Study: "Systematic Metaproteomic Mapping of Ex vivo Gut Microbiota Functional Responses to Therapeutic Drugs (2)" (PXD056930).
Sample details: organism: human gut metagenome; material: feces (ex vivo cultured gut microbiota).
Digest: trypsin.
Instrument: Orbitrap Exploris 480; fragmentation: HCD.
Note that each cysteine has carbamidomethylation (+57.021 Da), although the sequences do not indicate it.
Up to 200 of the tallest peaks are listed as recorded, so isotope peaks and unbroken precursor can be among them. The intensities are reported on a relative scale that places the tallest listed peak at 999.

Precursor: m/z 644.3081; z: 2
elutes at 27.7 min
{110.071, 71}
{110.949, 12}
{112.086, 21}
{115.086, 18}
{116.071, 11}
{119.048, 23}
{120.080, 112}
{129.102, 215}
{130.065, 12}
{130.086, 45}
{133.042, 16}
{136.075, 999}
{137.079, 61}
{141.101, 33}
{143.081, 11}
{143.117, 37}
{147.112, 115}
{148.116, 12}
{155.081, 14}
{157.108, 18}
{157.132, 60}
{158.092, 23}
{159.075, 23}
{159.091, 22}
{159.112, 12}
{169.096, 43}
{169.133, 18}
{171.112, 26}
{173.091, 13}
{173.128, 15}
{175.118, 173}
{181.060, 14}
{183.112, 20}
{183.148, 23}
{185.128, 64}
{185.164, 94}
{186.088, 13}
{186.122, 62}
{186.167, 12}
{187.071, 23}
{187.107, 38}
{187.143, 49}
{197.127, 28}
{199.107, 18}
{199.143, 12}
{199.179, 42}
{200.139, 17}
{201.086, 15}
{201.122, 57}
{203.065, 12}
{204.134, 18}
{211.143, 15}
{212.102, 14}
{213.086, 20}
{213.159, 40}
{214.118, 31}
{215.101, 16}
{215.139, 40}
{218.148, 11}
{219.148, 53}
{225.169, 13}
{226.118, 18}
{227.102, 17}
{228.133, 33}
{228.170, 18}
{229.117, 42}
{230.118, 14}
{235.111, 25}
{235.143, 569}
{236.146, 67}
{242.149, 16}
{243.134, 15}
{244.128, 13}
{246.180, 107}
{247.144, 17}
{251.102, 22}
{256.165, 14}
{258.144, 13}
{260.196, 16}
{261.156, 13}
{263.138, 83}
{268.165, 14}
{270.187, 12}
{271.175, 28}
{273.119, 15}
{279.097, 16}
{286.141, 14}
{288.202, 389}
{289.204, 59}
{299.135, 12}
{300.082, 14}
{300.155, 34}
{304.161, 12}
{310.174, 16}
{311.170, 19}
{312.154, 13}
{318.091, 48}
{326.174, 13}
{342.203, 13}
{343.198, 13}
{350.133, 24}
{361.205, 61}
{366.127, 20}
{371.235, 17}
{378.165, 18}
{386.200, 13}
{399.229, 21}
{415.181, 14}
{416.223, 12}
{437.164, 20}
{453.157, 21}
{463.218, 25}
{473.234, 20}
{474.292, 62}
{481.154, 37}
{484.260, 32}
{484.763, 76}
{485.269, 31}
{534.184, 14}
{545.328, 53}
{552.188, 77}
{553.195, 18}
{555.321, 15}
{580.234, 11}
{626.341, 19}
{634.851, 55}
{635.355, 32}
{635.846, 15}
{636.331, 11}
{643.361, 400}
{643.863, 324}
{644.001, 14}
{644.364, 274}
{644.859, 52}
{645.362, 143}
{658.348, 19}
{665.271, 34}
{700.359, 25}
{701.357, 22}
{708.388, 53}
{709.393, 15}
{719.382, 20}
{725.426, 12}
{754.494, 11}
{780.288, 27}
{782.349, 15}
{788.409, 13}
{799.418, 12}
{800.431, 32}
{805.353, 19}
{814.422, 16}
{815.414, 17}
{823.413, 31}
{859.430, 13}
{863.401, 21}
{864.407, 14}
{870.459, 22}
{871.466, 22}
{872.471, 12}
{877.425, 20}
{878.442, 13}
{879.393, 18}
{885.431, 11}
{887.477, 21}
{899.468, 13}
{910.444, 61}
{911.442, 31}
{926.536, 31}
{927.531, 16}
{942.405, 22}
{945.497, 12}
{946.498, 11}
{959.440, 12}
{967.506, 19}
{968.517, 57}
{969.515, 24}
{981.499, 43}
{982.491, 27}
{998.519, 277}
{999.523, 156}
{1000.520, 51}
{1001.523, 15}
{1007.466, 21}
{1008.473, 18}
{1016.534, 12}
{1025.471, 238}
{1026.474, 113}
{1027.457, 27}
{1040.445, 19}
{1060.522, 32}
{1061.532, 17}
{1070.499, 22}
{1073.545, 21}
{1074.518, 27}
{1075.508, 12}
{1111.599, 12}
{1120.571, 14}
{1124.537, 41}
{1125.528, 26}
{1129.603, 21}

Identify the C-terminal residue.
Lysine (K).

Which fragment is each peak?
147.112 y_1 +K; 246.180 y_2 +V; 361.205 y_3 +D; 474.292 y_4 +L; 545.328 y_5 +A; 708.388 y_6 +Y; 823.413 y_7 +D; 910.444 y_8 +S; 1025.471 y_9 +D; 1124.537 y_10 +V; 263.138 b_2 +YV; 378.165 b_3 +D; 129.102 y_1-H2O; 130.086 y_1-NH3; 228.170 y_2-H2O; 343.198 y_3-H2O; 1007.466 y_9-H2O; 235.143 a_2; 157.132 int(AL-CO); 185.128 int(AL); 187.107 int(VD-CO); 201.122 int(LD-CO); 203.065 int(DS); 215.101 int(VD); 229.117 int(LD); 251.102 int(DY-CO); 279.097 int(DY); 300.082 int(DSD-H2O); 300.155 int(ALD); 318.091 int(DSD); 350.133 int(DYA); 366.127 int(SDY); 437.164 int(SDYA); 463.218 int(DYAL); 481.154 int(DSDY); 136.075 Imm-Y; 137.079 Imm-Y iso1; 148.116 y_1 iso1; 230.118 int(LD) iso1; 236.146 a_2 iso1; 709.393 y_6 iso1; 911.442 y_8 iso1; 1008.473 y_9-H2O iso1; 1026.474 y_9 iso1

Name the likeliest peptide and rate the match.
YVDSDYALDVK
Confidence: firm
Likely interfering peptide: RIEGLGVSADLR, charge 2, m/z 643.36; its peaks: 175.118 y_1; 288.202 y_2; 725.426 b_7; 998.519 b_10; 1016.534 y_10; 1111.599 b_11